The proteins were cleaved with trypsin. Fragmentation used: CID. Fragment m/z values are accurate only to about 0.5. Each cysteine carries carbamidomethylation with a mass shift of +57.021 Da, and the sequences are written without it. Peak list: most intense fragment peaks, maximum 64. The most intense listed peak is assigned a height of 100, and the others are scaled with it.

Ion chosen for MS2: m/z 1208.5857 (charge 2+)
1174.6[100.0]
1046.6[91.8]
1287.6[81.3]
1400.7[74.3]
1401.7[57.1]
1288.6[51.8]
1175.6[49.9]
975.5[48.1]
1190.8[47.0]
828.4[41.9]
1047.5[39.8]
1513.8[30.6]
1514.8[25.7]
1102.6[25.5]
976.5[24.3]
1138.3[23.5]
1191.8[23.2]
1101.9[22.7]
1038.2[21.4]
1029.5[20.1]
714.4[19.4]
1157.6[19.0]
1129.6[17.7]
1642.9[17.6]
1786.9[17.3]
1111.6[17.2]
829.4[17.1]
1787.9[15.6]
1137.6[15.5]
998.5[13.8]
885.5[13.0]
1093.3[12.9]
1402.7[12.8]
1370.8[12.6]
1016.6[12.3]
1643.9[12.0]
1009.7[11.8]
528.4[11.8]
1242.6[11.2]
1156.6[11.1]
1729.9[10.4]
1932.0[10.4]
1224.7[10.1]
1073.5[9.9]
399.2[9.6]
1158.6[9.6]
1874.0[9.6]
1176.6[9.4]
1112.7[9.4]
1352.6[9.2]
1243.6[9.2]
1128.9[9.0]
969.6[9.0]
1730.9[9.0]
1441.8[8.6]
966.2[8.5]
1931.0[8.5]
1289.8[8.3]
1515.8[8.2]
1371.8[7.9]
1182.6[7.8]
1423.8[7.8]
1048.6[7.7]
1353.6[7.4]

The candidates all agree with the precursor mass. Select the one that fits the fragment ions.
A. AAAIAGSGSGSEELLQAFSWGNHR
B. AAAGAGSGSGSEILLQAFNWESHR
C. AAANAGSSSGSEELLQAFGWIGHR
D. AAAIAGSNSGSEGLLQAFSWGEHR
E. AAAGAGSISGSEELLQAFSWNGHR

Pick B, AAAGAGSGSGSEILLQAFNWESHR.

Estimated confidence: 0.99
Annotated peaks: 1174.6 y9+, 1046.6 y8+, 1287.6 y10+, 1400.7 y11+, 1401.7 y11+ M+1, 1288.6 y10+ M+1, 1175.6 y9+ M+1, 975.5 y7+, 828.4 y6+, 1047.5 y8+ M+1, 1513.8 y12+, 1514.8 y12+ M+1, 976.5 y7+ M+1, 1038.2 y19++, 714.4 y5+, 1157.6 y9-NH3+, 1129.6 b14+, 1642.9 y13+, 1786.9 y15+, 1111.6 b14-H2O+, 829.4 y6+ M+1, 1787.9 y15+ M+1, 1137.6 y22++, 998.5 b13-H2O+, 1370.8 b16+, 1016.6 b13+, 1643.9 y13+ M+1, 1009.7 y18++, 528.4 y4+, 1242.6 b15+, 1156.6 y9-H2O+, 1729.9 y14+, 1932.0 y17+ M+1, 1224.7 b15-H2O+, 1073.5 y20++, 399.2 y3+ or b6+, 1158.6 y9-NH3+ M+1, 1874.0 y16+, 1112.7 b14-H2O+ M+1, 1352.6 b16-H2O+, 1243.6 b15+ M+1, 1730.9 y14+ M+1, 1441.8 b17+, 966.2 y17++, 1931.0 y17+, 1371.8 b16+ M+1, 1423.8 b17-H2O+